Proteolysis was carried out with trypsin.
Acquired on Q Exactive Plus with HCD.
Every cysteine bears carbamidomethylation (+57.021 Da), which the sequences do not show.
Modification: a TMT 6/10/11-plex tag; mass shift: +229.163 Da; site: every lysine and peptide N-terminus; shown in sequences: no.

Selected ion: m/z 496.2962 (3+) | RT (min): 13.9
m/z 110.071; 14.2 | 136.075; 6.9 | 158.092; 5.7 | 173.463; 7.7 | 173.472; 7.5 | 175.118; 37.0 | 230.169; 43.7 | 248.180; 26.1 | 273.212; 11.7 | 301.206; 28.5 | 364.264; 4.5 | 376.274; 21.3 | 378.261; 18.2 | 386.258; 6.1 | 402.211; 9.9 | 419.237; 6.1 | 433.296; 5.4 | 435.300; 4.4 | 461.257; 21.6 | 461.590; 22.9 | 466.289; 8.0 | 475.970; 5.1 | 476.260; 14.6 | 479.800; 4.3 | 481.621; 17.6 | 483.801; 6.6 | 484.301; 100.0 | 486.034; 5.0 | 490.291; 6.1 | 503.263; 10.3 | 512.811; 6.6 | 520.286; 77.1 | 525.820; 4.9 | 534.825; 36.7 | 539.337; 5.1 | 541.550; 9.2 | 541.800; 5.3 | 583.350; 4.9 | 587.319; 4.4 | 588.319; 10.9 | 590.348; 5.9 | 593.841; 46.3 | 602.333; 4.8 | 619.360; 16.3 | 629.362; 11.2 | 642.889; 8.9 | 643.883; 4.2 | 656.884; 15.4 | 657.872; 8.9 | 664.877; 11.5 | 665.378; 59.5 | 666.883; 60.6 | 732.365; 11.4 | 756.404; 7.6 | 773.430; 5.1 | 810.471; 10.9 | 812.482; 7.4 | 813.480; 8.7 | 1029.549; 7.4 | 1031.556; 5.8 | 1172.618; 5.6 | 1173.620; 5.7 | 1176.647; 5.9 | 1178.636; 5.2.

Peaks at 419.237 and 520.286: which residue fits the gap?
The gap comes to 101.049. The residue that fits is threonine (T), residue mass 101.048.

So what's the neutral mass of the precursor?
1485.867 Da, the result of (m/z minus 1.00728) times 3.

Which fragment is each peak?
- 158.09: y1-NH3
- 175.12: y1
- 230.17: intact tag
- 273.21: a1
- 301.21: b1
- 378.26: b3++
- 402.21: y3-NH3
- 419.24: y3
- 484.30: b5++
- 490.29: p-H2O+++
- 503.26: y4-NH3
- 520.29: y4
- 525.82: b6-H2O++
- 534.83: b6++
- 583.35: b7++
- 593.84: y8++
- 656.88: b8++
- 732.37: y6

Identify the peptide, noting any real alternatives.
APKPDTPFR 99%

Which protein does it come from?
V-type proton ATPase subunit a (CTHT_0006730, G0RYH7, Chaetomium thermophilum), residues 2 to 10.

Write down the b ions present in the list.
b1, b3, b5, b6, b7 and b8.

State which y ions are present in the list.
y1, y3, y4, y6 and y8.